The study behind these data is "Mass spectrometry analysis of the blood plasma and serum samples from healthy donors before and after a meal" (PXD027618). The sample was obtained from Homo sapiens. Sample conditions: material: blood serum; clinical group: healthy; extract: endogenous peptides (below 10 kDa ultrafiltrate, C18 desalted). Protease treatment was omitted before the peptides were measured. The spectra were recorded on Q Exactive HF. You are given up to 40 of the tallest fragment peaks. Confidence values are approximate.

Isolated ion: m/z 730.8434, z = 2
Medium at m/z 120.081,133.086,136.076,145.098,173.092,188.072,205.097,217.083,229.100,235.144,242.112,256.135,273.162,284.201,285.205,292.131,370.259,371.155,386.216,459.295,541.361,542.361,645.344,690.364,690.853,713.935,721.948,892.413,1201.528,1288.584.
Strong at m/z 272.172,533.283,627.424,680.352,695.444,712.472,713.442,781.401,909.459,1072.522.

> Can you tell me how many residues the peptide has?
12 residues.

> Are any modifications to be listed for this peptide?
No, none to report.

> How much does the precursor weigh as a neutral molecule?
The expression (m/z − 1.00728) × 2 evaluates to 1459.672 Da.

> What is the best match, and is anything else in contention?
ATSEYQTFFNPR
Conf.: almost certain, 99%
Runners-up: nothing close

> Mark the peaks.
120.081  imm(F)
136.076  imm(Y)
145.098  a2
173.092  b2
242.112  b3-H2O
272.172  y2
371.155  b4-H2O
386.216  y3
533.283  y4
680.352  y5
781.401  y6
909.459  y7
1072.522  y8

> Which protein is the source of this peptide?
Prothrombin (F2, P00734), residues 316 to 327.